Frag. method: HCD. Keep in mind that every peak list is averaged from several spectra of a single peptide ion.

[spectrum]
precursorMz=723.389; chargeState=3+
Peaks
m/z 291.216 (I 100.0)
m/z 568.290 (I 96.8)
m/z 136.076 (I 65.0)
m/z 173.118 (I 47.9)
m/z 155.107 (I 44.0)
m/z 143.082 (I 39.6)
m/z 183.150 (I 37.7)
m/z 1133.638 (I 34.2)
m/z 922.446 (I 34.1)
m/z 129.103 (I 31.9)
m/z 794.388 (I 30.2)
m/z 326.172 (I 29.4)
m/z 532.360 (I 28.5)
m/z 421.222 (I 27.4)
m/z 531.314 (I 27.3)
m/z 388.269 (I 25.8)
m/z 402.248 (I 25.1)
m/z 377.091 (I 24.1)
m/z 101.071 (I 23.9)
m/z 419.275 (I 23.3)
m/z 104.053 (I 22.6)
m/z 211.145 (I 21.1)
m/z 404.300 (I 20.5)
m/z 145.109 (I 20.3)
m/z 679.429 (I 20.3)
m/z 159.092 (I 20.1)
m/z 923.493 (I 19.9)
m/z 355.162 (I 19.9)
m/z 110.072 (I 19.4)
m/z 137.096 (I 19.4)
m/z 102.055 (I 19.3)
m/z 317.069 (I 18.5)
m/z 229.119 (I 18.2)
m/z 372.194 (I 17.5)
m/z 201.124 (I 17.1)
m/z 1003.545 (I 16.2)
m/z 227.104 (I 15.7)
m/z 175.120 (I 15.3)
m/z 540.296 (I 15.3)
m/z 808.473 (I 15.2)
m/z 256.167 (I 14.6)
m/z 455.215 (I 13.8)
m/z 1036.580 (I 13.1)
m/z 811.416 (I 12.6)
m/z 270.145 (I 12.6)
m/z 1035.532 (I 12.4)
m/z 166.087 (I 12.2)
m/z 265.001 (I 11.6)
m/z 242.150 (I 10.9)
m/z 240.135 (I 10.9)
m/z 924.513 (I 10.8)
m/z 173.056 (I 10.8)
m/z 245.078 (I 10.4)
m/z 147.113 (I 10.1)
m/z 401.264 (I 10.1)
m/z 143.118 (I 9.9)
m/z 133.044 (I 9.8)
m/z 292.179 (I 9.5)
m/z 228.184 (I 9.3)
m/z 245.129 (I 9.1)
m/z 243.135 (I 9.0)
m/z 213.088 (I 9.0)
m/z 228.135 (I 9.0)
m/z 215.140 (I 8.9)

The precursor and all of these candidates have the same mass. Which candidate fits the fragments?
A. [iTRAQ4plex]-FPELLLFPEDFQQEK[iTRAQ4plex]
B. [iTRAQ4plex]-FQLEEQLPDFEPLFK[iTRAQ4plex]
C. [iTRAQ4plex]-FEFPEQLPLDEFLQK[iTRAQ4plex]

(C)

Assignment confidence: confident, 99%
Peak labels: 101.071: imm(Q), 102.055: imm(E), 145.109: cleaved tag, 291.216: y1, 292.179: b1, 326.172: PLD internal, 355.162: PEQ internal, 401.264: y2-H2O, 402.248: y2-NH3, 419.275: y2, 421.222: b2, 455.215: PLDE internal, 532.360: y3, 540.296: a3, 568.290: b3, 679.429: y4, 794.388: b5, 808.473: y5, 922.446: b6, 923.493: y6, 1035.532: b7, 1036.580: y7, 1133.638: y8